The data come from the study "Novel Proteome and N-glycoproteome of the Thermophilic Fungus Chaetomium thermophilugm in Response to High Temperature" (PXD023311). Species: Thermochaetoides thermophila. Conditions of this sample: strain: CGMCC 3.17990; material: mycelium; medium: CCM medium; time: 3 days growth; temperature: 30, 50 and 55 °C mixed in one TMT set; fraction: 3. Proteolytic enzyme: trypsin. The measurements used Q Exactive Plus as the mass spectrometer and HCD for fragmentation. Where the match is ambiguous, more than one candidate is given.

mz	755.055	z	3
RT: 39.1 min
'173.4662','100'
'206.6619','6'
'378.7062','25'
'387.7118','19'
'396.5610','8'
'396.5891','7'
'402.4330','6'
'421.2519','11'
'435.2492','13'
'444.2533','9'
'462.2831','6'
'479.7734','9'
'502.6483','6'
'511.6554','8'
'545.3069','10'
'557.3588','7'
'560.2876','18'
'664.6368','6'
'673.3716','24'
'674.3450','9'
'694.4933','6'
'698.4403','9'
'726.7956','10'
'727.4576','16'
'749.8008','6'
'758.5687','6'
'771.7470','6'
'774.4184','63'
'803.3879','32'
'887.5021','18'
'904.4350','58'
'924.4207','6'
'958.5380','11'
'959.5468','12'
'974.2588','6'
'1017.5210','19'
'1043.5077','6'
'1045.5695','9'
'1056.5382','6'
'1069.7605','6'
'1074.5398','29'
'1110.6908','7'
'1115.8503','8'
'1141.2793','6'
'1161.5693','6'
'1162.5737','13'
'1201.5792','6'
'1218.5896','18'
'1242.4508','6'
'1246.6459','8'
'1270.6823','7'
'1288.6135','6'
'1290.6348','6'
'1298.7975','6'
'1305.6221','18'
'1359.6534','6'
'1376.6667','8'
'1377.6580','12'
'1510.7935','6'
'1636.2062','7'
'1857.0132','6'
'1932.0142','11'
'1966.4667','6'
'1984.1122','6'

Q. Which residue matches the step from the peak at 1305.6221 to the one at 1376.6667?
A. The residue mass of alanine (A) is 71.0371, which matches the gap of 71.0446.

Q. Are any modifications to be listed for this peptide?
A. Yes, the peptide carries a TMT 6/10/11-plex tag on the N-terminus.

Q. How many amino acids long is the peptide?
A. 19 residues long.

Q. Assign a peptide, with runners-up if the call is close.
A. [TMT6plex]-DQSITIASGSGLTEEEIQR - 99%

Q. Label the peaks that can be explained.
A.
y4: 545.3069
y5: 674.3450
y6: 803.3879
y7: 904.4350
y8: 1017.5210
y9: 1074.5398
y10: 1161.5693
y11: 1218.5896
y12: 1305.6221
y13: 1376.6667
b3: 560.2876
b4: 673.3716
b5: 774.4184
b6: 887.5021
b7: 958.5380
b8: 1045.5695
b11: 1246.6459
y9-H2O: 1056.5382
b7 iso1: 959.5468

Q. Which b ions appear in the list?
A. b3, b4, b5, b6, b7, b8 and b11.

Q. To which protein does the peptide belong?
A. Iron-sulfur cluster biogenesis chaperone, mitochondrial (CTHT_0033740, G0S5V3, Chaetomium thermophilum), residues 530 to 548.

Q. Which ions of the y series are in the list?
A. y4, y5, y6, y7, y8, y9, y10, y11, y12 and y13.